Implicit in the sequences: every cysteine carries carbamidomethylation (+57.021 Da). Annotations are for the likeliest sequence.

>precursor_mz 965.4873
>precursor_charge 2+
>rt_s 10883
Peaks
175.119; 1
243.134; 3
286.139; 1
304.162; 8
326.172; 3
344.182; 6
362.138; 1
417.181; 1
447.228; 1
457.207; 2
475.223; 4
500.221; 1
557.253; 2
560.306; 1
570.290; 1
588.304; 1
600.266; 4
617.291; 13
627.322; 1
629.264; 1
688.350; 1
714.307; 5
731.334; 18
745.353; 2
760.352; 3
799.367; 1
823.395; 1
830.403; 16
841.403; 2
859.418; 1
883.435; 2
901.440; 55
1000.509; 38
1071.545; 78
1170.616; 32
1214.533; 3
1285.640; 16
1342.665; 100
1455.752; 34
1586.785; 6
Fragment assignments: {"y1": 175.119, "y2": 304.162, "y5": 617.291, "y6": 731.334, "y7": 830.403, "y8": 901.440, "y9": 1000.509, "y10": 1071.545, "y11": 1170.616, "y12": 1285.640, "y13": 1342.665, "y14": 1455.752, "y15": 1586.785, "b2": 243.134, "b3": 344.182, "b4": 475.223, "b5": 588.304, "b7": 760.352, "b8": 859.418, "y5-NH3": 600.266, "y6-NH3": 714.307, "y8-H2O": 883.435, "b3-H2O": 326.172, "b4-H2O": 457.207, "b6-H2O": 627.322, "a4": 447.228, "internal-LGD": 286.139, "internal-ETM": 362.138, "internal-MLGD": 417.181}
Peptide candidates:
#1 IETMLGDVAVAVNPTDER - 0.99
PTMs: none | Elemental formula: C81H136N22O30S | Matched intensity: 96% | Cleavages seen: 14 of 17 | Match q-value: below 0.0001 | Precursor neutral mass: 1928.960 Da

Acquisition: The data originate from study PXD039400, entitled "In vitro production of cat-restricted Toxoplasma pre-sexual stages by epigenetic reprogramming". Species listed for the study: Homo sapiens and Toxoplasma gondii RH. Sample conditions: strain: RH AP2XII-1 mAID / AP2XI-2 mAID; material: infected human foreskin fibroblast cells; genotype: AP2XII-1 and AP2XI-2 conditional double knockdown (auxin-inducible degron); treatment: indole-3-acetic acid (AP2 depletion); time: 48 h; medium: DMEM with 10% fetal bovine serum. The sample was digested using trypsin. Data acquired on Q Exactive HF.